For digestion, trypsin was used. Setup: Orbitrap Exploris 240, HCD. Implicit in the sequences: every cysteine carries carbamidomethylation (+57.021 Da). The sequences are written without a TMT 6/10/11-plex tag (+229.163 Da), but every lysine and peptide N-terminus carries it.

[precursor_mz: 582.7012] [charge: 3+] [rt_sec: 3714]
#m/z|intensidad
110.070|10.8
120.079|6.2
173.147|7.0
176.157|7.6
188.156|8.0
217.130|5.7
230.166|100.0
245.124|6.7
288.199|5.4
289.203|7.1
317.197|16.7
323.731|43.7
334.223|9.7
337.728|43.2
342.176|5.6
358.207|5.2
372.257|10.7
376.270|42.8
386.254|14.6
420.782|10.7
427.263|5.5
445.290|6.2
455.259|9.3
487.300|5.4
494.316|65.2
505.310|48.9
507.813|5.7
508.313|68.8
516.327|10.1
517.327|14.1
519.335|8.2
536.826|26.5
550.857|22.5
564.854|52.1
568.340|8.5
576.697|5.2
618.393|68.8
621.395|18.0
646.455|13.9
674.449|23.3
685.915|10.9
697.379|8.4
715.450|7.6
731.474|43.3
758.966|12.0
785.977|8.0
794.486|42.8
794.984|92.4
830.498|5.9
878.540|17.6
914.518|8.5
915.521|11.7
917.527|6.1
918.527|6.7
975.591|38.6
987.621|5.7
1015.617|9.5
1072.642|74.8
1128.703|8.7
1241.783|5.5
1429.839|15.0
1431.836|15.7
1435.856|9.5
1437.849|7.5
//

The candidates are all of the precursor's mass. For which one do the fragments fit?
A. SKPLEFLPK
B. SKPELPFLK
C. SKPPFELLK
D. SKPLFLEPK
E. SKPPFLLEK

The peptide is SKPPFLLEK (E). Matched b and y fragment ions: 10 for A, 10 for B, 14 for C, 11 for D and 20 for E.

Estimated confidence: 99%
Fragment assignments:
230.166	intact tag
1072.642	y7
508.313	b5²⁺
618.393	y3
564.854	b6²⁺
505.310	y2
731.474	y4
337.728	b2²⁺
376.270	y1
975.591	y6
536.826	y7²⁺
674.449	b2
621.395	b7²⁺
878.540	y5
317.197	b1
386.254	b3²⁺
646.455	a2
685.915	b8²⁺
1015.617	b5
455.259	int(PPFL)
1128.703	b6
568.340	int(PPFLL)
697.379	int(PPFLLE)
715.450	y8²⁺
289.203	a1
245.124	int(PF)
120.079	F immonium
217.130	int(PF-CO)
987.621	a5
342.176	int(PPF)
1241.783	b7
487.300	y2-H2O
358.207	int(PFL)
576.697	precursor-H2O³⁺